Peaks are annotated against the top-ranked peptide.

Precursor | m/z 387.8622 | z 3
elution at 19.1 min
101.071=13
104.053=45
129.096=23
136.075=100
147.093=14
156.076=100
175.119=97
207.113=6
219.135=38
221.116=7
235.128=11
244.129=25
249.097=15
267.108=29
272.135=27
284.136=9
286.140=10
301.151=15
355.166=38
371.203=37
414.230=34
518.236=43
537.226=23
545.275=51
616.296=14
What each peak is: 156.076 -> y1, 284.136 -> y2, 355.166 -> y3, 518.236 -> y4, 244.129 -> b2, 414.230 -> b4, 545.275 -> b5, 267.108 -> y2-NH3, 286.140 -> internal DIG, 101.071 -> immonium Q, 104.053 -> immonium M, 136.075 -> immonium Y
Sequence: KDIGMVYAQH
Chance of being right: 99%
Modifications: none | Monoisotopic mass: 1160.5648 Da | Mass error: -0.1 ppm | Share of listed intensity explained: 60% | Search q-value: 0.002 | Protein match: Vitellogenin (EOD39_12989, A0A662YPP2) | Protein positions: 190-199 | Measured neutral mass: 1160.565 Da | Peptide ends: one end was not made by the enzyme | Order not fixed by the main ion series: K1-D2, I3-G4

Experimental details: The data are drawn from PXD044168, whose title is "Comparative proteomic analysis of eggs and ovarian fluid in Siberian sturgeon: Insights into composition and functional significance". The sample comes from Acipenser baerii. The peptides result from digestion with trypsin. What were the spectra measured on? Orbitrap Exploris 480.